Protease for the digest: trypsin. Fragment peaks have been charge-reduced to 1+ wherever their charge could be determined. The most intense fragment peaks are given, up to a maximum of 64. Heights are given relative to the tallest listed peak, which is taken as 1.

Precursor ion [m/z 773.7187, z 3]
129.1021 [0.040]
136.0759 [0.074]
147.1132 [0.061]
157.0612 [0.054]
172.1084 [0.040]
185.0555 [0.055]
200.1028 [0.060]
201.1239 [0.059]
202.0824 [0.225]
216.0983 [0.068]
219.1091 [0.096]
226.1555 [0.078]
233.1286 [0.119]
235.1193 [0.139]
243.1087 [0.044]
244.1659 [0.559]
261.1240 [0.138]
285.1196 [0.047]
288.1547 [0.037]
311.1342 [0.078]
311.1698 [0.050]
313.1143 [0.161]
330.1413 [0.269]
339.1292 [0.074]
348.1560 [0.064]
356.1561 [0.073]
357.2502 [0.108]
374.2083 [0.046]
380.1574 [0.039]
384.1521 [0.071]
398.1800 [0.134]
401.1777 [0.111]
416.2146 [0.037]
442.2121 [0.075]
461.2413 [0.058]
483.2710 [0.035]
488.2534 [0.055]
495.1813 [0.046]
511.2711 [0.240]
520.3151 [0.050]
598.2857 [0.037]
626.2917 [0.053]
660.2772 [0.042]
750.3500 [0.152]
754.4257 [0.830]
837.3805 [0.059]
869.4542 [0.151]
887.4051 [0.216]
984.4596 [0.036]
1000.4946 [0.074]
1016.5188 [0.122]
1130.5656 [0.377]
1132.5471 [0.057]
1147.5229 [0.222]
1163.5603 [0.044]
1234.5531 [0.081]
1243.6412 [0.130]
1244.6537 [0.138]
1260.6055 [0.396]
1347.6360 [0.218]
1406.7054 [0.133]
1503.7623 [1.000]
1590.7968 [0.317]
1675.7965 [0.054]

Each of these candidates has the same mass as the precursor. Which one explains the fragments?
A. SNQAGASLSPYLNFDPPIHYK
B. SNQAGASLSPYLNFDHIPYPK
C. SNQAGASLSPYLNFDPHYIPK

C, peptide SNQAGASLSPYLNFDPHYIPK. Counting the matched b and y ions gives 12 for A, 13 for B and 15 for C.

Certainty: firm
What each peak is: 129.1021 (y1-18), 136.0759 (imm(Y)), 147.1132 (y1), 172.1084 (internal QA-28), 185.0555 (b2-17), 200.1028 (internal QA), 201.1239 (internal SL), 202.0824 (b2), 216.0983 (internal GAS), 226.1555 (y2-18), 233.1286 (internal PY-28), 235.1193 (internal PH), 243.1087 (internal NQ), 244.1659 (y2), 261.1240 (internal PY), 288.1547 (internal SLS), 313.1143 (b3-17), 330.1413 (b3), 348.1560 (internal SPY), 357.2502 (y3), 374.2083 (internal PYL), 384.1521 (b4-17), 398.1800 (internal PHY), 401.1777 (b4), 461.2413 (internal LSPY), 488.2534 (internal PYLN), 520.3151 (y4), 750.3500 (internal PYLNFD), 754.4257 (y6), 869.4542 (y7), 1016.5188 (y8), 1130.5656 (y9), 1243.6412 (y10), 1244.6537 (y10 M+1), 1406.7054 (y11), 1503.7623 (y12), 1590.7968 (y13)